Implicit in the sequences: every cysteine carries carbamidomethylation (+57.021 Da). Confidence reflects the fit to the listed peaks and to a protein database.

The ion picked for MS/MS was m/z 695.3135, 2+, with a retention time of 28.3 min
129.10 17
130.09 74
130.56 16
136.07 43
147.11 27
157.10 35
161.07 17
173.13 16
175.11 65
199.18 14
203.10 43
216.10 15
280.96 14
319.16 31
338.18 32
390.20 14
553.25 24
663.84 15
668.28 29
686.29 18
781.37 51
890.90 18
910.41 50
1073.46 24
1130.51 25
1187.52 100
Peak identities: 1187.52 [y11], 130.09 [y1-NH3], 175.11 [a2], 781.37 [y7], 910.41 [y8], 203.10 [b2], 136.07 [immonium Y], 319.16 [y3], 668.28 [y6], 147.11 [y1], 1130.51 [y10], 1073.46 [y9], 686.29 [precursor-H2O²⁺], 129.10 [y1-H2O], 390.20 [y4]
Match: TTGGYEIDYAGS[+27.9949]K
ID confidence: good
Could also be: nothing close
Mass error: +2.1 ppm
Explained intensity: 74%
Backbone bonds with an ion: 9 of 12
Protein: DnaJ homolog subfamily C member 10 (dnj-27, Q9XWE1)
Protein positions: 411-423
Neutral mass: 1388.612 Da
Order taken from the database: D8-Y9, G11-S12

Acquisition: organism=Caenorhabditis elegans. Embryo extracts incubated with GFP-Trap beads, washed, boiled in SDS buffer, SDS-PAGE and in-gel digestion; nanoLC (C18, 73-min gradient) on Orbitrap Exploris 480 with FAIMS Pro (CV -45/-65), DDA, label-free quantification. Recorded for this sample: material: embryos; treatment: heat stress (26 °C); extract: GFP-Trap immunoprecipitation. Enzymatic digestion was performed using trypsin. The mass spectrometer used was Orbitrap Exploris 480, with HCD as the fragmentation method.